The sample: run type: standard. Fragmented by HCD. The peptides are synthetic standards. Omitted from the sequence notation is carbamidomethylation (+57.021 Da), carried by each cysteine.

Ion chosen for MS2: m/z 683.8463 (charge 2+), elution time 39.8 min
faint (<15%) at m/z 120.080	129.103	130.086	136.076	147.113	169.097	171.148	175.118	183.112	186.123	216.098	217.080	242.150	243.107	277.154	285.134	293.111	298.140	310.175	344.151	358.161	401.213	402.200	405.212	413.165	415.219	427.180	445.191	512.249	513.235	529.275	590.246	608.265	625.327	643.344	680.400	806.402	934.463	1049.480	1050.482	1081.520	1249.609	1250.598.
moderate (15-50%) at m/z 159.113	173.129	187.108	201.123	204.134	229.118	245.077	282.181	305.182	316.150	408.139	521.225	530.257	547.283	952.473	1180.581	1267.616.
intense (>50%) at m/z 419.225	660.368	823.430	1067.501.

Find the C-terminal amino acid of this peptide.
Lysine, symbol K.

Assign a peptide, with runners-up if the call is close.
VSIDEYLQNTGK, 99%

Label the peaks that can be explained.
y1-H2O	129.103
y1-NH3	130.086
imm. Y	136.076
y1	147.113
a2	159.113
b2-H2O	169.097
SI-CO internal	173.129
SI-H2O internal	183.112
y2-H2O	186.123
b2	187.108
SI internal	201.123
y2	204.134
NT internal	216.098
DE-CO internal	217.080
ID internal	229.118
LQ internal	242.150
QN internal	243.107
DE internal	245.077
YL internal	277.154
b3-H2O	282.181
EY internal	293.111
SID-H2O internal	298.140
y3	305.182
SID internal	316.150
IDE internal	358.161
y4-H2O	401.213
y4-NH3	402.200
YLQ internal	405.212
DEY internal	408.139
b4	415.219
y4	419.225
SIDE internal	445.191
IDEY internal	521.225
y5-H2O	529.275
y5-NH3	530.257
y5	547.283
y6-NH3	643.344
y6	660.368
y7-NH3	806.402
y7	823.430
y8-H2O	934.463
y8	952.473
y9-H2O	1049.480
y9-NH3	1050.482
y9	1067.501
y10	1180.581
y11-H2O	1249.609
y11-NH3	1250.598
y11	1267.616

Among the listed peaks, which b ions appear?
b2 and b4.

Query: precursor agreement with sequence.
Calculation gives m/z 683.8461, hence an error of +0.3 ppm.

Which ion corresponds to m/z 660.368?
You are looking at y6 at m/z 660.368, which corresponds to the last 6 residues (LQNTGK), charge 1+.

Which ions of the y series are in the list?
y1, y2, y3, y4, y5, y6, y7, y8, y9, y10 and y11.